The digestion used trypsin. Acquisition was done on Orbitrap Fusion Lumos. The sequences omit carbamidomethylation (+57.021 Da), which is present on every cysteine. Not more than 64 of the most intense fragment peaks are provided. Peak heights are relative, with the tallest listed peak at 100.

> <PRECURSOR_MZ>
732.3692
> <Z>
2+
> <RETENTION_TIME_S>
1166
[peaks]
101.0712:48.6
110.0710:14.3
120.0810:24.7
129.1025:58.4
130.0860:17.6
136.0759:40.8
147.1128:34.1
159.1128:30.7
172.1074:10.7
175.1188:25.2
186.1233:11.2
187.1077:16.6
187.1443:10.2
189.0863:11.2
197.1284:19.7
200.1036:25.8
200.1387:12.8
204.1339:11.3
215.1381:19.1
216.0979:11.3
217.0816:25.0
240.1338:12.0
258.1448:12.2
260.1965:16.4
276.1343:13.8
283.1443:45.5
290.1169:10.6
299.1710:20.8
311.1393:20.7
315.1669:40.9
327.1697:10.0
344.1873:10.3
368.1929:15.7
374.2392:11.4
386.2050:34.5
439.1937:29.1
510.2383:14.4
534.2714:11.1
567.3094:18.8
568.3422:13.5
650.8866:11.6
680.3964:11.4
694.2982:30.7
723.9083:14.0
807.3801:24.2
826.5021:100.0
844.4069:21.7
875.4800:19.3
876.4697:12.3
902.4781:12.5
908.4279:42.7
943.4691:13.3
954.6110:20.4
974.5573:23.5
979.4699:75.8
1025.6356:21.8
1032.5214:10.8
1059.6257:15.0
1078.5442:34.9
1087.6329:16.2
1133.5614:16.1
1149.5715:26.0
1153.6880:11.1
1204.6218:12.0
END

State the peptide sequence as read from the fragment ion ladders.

Neutral precursor mass: 1462.724 Da, from m/z 732.3692 at charge 2+.

y series from the C-terminal end, starting value H2O + H+ (19.018):
y1 147.1128: +128.0950 = K
y2 260.1965: +113.0837 = L/I
y3 374.2392: +114.0427 = N
y4 534.2714: +160.0322 = C(+57.02)
y5 694.2982: +160.0268 = C(+57.02)
y6 807.3801: +113.0819 = L/I
y7 908.4279: +101.0478 = T
y8 979.4699: +71.0420 = A
y9 1078.5442: +99.0743 = V
y10 1149.5715: +71.0273 = A
Between the last y ion and the whole peptide (MH+): 314.16 = possibly K + W (order not shown)

For the b series, read from the N-terminus and start from a proton (1.007):
b2 187.1077: +186.1004 = possibly S + V (order not shown)
b3 315.1669: +128.0592 = Q
b4 386.2050: +71.0381 = A

Combined: [186.1004 Da]QAVATLCCNLK. These steps give only the mass of each gap. Any L could be I.

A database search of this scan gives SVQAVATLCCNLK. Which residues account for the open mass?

SV weighs 186.100, for the gap of 186.1004.
Its calculated mass is 1462.727 Da, and the precursor gives 1462.724.

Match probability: 0.99
Assignments:
101.0712  imm(Q)
129.1025  y1-H2O
130.0860  y1-NH3
147.1128  y1
159.1128  a2
187.1077  b2
260.1965  y2
299.1710  VQA internal
315.1669  b3
368.1929  b4-H2O
374.2392  y3
386.2050  b4
534.2714  y4
694.2982  y5
807.3801  y6
908.4279  y7
979.4699  y8
1078.5442  y9
1149.5715  y10
Looks chimeric with: YFQAKPVIEQIK, 2+, precursor 732.42. Ions: b2 311.1393, b4 510.2383, y7 826.5021, y9 1025.6356, y10 1153.6880